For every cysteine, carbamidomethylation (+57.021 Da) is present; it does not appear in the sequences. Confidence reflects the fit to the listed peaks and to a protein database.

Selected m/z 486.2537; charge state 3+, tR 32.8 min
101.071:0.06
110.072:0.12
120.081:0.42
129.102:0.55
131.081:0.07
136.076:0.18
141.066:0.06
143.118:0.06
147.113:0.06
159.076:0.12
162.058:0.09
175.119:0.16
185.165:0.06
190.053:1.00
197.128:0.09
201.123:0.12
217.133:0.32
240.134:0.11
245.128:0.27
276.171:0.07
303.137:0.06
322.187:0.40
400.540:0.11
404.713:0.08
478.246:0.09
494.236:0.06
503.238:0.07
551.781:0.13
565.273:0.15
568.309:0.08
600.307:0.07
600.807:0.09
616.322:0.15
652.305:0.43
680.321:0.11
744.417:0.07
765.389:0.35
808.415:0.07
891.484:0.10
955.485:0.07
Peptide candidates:
  ASVPFFKLM(+15.99)NMR (uncertain)
  ASVPFFKLMNM(+15.99)R (outside chance)
Neutral mass: 1455.739 Da
Interpreted peaks for the first candidate:
| m/z | ion |
|---|---|
| 120.08 | immonium F |
| 131.08 | a2 |
| 141.07 | b2-H2O |
| 159.08 | b2 |
| 175.12 | y1 |
| 240.13 | b3-H2O |
| 400.54 | y9^3+ |
| 404.71 | y6^2+ |
| 478.25 | y7^2+ |
| 503.24 | y4-CH4SO |
| 551.78 | y8^2+ |
| 568.31 | y9-CH4SO^2+ |
| 600.31 | y9^2+ |
| 600.81 | y9^2+ iso1 |
| 616.32 | y5-CH4SO |
| 680.32 | y5 |
| 744.42 | y6-CH4SO |
| 808.42 | y6 |
| 891.48 | y7-CH4SO |
| 955.49 | y7 |

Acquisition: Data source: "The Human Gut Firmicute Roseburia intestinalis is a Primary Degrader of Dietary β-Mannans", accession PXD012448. Organism: Roseburia intestinalis L1-82. Recorded for this sample: strain: L1-82; genome: PRJNA30005; medium: YCFA with 0.5% glucose; time: mid-exponential phase. The proteins had been digested by trypsin. Acquired on Q Exactive with HCD.